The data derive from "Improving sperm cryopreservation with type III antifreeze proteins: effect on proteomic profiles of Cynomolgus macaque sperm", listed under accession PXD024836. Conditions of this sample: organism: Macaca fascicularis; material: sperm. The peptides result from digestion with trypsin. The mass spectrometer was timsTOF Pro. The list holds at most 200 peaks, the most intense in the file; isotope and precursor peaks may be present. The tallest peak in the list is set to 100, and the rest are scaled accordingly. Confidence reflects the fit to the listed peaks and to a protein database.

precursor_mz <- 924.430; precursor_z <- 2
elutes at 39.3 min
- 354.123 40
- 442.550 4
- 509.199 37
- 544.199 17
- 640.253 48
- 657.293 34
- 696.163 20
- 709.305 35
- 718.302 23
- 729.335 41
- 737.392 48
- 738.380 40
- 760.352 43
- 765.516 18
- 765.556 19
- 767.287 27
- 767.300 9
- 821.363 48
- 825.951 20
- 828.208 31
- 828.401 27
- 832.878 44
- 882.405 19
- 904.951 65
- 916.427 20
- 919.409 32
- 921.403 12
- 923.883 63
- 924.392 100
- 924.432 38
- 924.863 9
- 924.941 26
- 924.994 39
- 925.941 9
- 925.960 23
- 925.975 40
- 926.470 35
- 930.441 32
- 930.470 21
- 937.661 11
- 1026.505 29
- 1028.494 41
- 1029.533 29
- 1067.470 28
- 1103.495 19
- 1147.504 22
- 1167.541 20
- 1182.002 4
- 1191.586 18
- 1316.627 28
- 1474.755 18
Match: DGDQQLYVTVSSTYSGK
Match confidence: 85%
Elemental formula: C79H122N20O31; Calculated mass: 1846.8585 Da; Explained intensity: 18%; Bond coverage: 5 of 16; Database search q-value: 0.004
Marked peaks: 729.335 -> y(7)+, 828.401 -> y(8)+, 1191.586 -> y(11)+, 544.199 -> b(5)+, 657.293 -> b(6)+, 919.409 -> b(8)+, 640.253 -> b(6)-NH3+, 924.432 -> parent++, 924.941 -> parent++ 13C